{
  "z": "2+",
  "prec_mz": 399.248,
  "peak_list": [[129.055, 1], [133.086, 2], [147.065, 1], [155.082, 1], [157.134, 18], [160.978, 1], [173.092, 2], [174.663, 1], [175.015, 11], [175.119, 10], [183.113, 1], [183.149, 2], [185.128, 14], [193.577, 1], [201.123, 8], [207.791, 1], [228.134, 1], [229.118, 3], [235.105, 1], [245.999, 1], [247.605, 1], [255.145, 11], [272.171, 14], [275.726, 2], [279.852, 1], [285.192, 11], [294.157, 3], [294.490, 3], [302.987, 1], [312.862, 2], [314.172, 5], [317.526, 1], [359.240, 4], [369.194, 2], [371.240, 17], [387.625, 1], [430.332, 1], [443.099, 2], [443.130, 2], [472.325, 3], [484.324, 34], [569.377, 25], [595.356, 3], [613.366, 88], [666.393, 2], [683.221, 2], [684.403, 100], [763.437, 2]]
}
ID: IAELVPR
Match confidence: 99%
Other possibilities: nothing close
Monoisotopic mass: 796.4807 Da
Cleavages seen: 6 of 6
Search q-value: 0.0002
Precursor neutral mass: 796.481 Da
Order not fixed by the main ion series: none
Assignments:
  157.134 a2
  175.119 y1
  185.128 b2
  255.145 y2-NH3
  272.171 y2
  314.172 b3
  371.240 y3
  484.324 y4
  595.356 y5-H2O
  613.366 y5
  666.393 y6-H2O
  684.403 y6

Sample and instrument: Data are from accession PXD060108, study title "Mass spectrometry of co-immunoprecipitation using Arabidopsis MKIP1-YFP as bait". The origin of the sample is Arabidopsis thaliana. The sample: strain: Col-0; extract: anti-YFP co-immunoprecipitate. The sample was digested using trypsin. Spectra were acquired on Q Exactive. The peak lists were processed by MaxQuant, which moves fragments of known charge to their 1+ m/z.